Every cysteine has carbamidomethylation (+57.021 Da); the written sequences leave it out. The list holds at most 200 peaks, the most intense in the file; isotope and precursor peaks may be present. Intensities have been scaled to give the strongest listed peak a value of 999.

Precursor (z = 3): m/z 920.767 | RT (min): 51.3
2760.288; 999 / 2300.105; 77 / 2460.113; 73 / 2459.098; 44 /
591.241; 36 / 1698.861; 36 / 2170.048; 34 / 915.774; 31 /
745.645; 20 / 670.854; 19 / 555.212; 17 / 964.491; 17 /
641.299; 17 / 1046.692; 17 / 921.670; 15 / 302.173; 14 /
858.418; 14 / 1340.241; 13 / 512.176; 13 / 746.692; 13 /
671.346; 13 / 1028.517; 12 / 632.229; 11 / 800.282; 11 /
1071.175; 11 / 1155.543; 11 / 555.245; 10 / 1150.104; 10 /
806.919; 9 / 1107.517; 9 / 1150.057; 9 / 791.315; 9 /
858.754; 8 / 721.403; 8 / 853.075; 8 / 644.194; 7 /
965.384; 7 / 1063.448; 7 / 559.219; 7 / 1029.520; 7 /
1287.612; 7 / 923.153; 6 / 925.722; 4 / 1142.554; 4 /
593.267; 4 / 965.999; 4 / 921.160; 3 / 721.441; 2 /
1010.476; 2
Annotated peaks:
* 721.403 = y6+
* 670.854 = y11++
* 1698.861 = y15+
* 1028.517 = y18++ +EVE
* 2170.048 = y19+ +N
* 1150.057 = y20++ +E
* 2459.098 = y21+ +C
* 302.173 = b3+ +TSL
* 591.241 = b5+ +CE
* 2760.288 = precursor+
* 2460.113 = y21+ isotope
Proposed sequence: TSLCENEVESTGIRPNHDGTFQLR
Confidence: 0.60
Measured neutral mass: 2759.279 Da

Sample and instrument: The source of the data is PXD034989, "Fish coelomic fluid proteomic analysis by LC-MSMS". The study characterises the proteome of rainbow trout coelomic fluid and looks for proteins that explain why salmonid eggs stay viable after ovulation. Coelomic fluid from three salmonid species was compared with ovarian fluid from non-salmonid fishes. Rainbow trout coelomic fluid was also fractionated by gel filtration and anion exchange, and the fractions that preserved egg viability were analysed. The digest was prepared with trypsin. Acquisition was done on timsTOF Pro.